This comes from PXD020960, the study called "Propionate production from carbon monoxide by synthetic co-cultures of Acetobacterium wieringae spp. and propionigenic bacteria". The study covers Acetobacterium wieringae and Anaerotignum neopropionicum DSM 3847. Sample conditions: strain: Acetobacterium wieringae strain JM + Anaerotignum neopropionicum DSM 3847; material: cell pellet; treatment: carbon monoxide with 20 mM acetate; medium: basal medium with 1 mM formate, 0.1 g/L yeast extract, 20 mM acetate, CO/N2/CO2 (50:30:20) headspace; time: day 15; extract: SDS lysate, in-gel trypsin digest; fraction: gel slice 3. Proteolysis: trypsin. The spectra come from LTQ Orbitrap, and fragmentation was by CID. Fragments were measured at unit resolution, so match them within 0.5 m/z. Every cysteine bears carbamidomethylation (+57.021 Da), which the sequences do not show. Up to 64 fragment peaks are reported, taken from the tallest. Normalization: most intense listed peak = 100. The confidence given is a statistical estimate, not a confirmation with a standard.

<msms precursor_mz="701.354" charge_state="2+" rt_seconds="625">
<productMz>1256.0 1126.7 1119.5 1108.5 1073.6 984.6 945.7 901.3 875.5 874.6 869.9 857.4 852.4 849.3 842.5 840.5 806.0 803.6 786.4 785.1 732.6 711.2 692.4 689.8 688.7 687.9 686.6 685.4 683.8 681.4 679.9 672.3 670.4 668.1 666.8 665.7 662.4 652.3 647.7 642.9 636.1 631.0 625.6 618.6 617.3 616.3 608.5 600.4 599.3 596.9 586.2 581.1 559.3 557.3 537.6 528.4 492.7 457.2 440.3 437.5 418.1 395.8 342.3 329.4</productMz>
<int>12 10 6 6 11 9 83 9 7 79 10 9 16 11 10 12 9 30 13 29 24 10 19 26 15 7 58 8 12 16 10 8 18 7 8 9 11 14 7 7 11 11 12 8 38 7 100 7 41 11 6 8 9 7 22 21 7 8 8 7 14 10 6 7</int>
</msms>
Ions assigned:
y6 617.3
y7 +D 732.6
y8 +A 803.6
y9 +A 874.6
y10 +A 945.7
y11 +K 1073.6
y11^2 537.6
b6 528.4
b7 +A 599.3
b8 +A 670.4
b11 +DQA 984.6
b13 +AA 1126.7
y8-17 786.4
b5-17 440.3
b8-18 652.3
b13-18 1108.5
precursor-18^2 692.4
y9 M+1 875.5
Likeliest peptide: AAADKAAADQAAAEK
Confidence in the match: 99%
Close rivals: none close
Formula: C57H96N18O23
Bonds covered: 8 of 14
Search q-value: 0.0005
Protein: Uncharacterized protein (FXB42_06715, A0A5D0WQP5)
Position in protein: 177-191
Protein's organism: Acetobacterium wieringae
Measured neutral mass: 1400.693 Da
Order not fixed by the main ion series: A1-D4, Q10-A11, E14-K15